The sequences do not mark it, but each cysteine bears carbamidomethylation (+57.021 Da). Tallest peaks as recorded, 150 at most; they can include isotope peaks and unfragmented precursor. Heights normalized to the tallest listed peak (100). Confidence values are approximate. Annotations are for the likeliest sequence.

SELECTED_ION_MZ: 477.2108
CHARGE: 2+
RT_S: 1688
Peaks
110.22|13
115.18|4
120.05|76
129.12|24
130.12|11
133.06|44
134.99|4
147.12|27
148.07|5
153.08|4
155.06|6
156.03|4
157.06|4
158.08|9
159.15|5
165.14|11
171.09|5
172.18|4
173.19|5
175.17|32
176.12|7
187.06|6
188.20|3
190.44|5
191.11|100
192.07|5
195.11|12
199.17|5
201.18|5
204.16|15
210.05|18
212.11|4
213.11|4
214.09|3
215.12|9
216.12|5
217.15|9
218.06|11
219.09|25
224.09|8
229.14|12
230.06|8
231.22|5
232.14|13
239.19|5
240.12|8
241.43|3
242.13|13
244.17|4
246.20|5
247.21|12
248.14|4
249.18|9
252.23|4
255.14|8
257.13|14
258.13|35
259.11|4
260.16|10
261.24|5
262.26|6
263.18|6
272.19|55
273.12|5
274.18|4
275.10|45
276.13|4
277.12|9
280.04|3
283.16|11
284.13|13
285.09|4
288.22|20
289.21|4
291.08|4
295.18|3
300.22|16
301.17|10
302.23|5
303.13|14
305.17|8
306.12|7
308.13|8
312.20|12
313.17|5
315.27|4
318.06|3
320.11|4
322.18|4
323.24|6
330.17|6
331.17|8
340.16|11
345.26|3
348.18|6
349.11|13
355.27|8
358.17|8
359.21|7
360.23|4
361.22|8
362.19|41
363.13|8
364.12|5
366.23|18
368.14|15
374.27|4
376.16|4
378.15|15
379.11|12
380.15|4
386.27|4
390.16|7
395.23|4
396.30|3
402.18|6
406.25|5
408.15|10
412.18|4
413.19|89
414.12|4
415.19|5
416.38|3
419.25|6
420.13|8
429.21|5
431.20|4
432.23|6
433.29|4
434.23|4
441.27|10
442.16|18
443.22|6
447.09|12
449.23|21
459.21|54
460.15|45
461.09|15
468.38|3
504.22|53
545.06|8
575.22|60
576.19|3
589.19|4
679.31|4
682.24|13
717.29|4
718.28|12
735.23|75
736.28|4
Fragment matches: 147.12 is y1 +K | 275.10 is y2 +Q | 390.16 is y3 +D | 447.09 is y4 +G | 504.22 is y5 +G | 575.22 is y6 +A | 288.22 is y6++ | 735.23 is y7 +C | 368.14 is y7++ | 219.09 is b2 +AF | 379.11 is b3 +C | 679.31 is b7 | 257.13 is y2-H2O | 258.13 is y2-NH3 | 429.21 is y4-H2O | 717.29 is y7-H2O | 718.28 is y7-NH3 | 191.11 is a2 | 120.05 is imm(F) | 576.19 is y6 iso1 | 736.28 is y7 iso1
Best match: AFCAGGDQK
Probability: 99%
Formula: C39H60N12O14S
Precursor error: -0.2 ppm
Intensity explained: 33%
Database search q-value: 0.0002
Residues the ladder does not order: A1-F2

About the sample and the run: Species sampled: Salmonella phage SPN3US. Experimental condition: material: cells; medium: M9CA medium with glucose. Digested with trypsin. Note that the instrument was Orbitrap Fusion Lumos. The fragment scans are low resolution (about ±0.5 m/z).